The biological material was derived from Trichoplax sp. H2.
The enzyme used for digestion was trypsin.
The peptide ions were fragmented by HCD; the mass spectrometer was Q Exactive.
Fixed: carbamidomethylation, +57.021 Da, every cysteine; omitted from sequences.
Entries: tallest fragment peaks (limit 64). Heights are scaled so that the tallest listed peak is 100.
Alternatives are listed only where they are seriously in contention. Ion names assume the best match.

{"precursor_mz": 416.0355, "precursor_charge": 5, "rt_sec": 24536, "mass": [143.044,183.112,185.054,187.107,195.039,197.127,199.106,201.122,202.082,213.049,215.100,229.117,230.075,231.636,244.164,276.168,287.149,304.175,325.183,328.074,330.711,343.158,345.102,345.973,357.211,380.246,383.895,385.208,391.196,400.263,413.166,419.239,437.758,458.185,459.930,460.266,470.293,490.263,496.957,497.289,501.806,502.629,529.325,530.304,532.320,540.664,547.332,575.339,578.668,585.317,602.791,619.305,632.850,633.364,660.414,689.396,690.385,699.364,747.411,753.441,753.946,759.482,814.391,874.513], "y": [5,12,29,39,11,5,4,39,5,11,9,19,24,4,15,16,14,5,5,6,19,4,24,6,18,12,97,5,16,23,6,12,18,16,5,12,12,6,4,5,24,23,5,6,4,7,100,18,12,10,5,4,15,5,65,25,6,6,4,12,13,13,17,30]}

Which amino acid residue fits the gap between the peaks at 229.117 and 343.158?
That is a gap of 114.041, so it matches asparagine (N) (residue mass 114.043).

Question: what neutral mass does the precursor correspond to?
Evaluating 5 × (m/z − 1.00728) gives 2075.141 Da.

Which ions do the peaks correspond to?
mz,ion
244.164,y2
400.263,y3
547.332,y4
660.414,y5
330.711,y5++
759.482,y6
380.246,y6++
874.513,y7
437.758,y7++
501.806,y8++
575.339,y9++
383.895,y9+++
632.850,y10++
689.396,y11++
459.930,y11+++
753.441,y12++
502.629,y12+++
578.668,y14+++
229.117,b2
343.158,b3
458.185,b4
699.364,b6
529.325,y4-H2O
530.304,y4-NH3
201.122,a2
187.107,int(DV-CO)
202.082,int(DN-CO)
215.100,int(DV)
230.075,int(DN)
276.168,int(FK)
304.175,int(FR)
345.102,int(DND)
357.211,int(DIK)
391.196,int(DFK)
470.293,int(DIKL)
490.263,int(FKDV)
753.946,y12++ isotope

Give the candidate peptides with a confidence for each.
IDNDIKLDFKDVLFRPK (prob. 0.99)

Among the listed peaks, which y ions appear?
y2, y3, y4, y5, y6, y7, y8, y9, y10, y11, y12 and y14.

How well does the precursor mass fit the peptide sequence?
Error in ppm: -0.2 (calculated m/z 416.0356).

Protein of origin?
GMP reductase (TRIADDRAFT_63276, B3RVD3, Trichoplax adhaerens), residues 4 to 20.